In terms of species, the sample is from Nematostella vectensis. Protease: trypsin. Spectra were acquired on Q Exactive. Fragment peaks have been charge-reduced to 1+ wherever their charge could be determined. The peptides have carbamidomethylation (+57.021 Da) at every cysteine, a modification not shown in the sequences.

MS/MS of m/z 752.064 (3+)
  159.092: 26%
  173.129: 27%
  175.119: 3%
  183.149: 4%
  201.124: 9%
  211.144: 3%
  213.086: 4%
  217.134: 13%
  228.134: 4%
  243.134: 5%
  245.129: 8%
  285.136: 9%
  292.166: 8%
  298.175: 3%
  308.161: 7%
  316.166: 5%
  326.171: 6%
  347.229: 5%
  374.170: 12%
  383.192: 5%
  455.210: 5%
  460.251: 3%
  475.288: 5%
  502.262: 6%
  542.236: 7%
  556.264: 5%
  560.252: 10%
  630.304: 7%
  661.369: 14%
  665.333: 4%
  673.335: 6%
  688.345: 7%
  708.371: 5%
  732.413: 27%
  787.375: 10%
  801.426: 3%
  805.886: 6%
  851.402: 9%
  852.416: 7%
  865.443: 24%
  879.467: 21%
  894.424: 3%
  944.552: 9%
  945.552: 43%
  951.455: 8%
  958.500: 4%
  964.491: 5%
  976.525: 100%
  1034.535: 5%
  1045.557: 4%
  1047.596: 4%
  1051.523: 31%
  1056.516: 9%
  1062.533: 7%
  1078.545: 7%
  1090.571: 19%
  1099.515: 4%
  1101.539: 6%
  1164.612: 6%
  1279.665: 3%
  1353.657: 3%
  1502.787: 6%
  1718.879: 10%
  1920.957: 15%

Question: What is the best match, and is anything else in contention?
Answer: SIYKPFEWLNPFAWQSIK
Match confidence: confident, 99%

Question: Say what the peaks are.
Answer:
- 347.229: y3
- 475.288: y4
- 661.369: y5
- 732.413: y6
- 879.467: y7
- 976.525: y8
- 1090.571: y9
- 201.124: b2
- 865.443: b7
- 1051.523: b8
- 1164.612: b9
- 688.345: b11^2
- 173.129: a2
- 217.134: internal PF-CO
- 228.134: internal LN
- 245.129: internal PF
- 292.166: internal YK
- 316.166: internal PFA
- 374.170: internal PFE
- 560.252: internal PFEW
- 630.304: internal PFAWQ
- 673.335: internal PFEWL
- 787.375: internal PFEWLN
- 159.092: Imm-W

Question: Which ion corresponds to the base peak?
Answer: Peak at m/z 976.525, assigned y8: the last 8 residues (PFAWQSIK), charge 1+.

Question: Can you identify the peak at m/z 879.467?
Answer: mz=879.467; ion=y7; description=the last 7 residues (FAWQSIK), charge 1+